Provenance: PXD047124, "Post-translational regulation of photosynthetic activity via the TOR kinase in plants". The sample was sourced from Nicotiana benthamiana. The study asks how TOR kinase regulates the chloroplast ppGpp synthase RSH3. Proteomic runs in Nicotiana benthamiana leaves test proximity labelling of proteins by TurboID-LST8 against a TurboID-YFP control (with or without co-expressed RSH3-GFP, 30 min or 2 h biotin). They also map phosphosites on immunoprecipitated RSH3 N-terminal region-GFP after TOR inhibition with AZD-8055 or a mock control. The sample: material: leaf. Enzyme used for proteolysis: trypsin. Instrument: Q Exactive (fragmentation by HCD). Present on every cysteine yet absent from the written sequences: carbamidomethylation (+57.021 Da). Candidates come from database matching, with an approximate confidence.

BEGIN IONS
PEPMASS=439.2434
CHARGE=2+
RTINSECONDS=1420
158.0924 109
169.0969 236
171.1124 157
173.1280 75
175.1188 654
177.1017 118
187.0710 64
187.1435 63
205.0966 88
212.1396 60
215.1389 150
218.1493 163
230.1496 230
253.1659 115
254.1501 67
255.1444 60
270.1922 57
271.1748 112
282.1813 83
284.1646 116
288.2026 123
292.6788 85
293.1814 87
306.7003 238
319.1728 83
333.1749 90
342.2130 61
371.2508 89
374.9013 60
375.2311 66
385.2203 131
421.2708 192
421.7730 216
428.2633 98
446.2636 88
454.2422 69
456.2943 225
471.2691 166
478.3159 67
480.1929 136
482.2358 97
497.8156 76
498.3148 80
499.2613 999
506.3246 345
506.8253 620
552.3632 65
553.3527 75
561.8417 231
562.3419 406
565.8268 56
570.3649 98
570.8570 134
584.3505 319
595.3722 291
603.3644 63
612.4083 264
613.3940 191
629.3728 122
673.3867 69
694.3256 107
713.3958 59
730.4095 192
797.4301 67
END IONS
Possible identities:
#1 FGNLLDAK (90%)
Elemental formula: C40H64N10O12 | Theoretical neutral mass: 876.4705 Da | Intensity explained: 8% | Cleavages seen: 5 of 7 | Precursor neutral mass: 876.472 Da | Order not shown by the fragments: N3-L4, A7-K8
Ions assigned:
- 730.4095: y7
- 218.1493: y2
- 177.1017: a2
- 333.1749: y3
- 205.0966: b2
- 446.2636: y4
- 673.3867: y6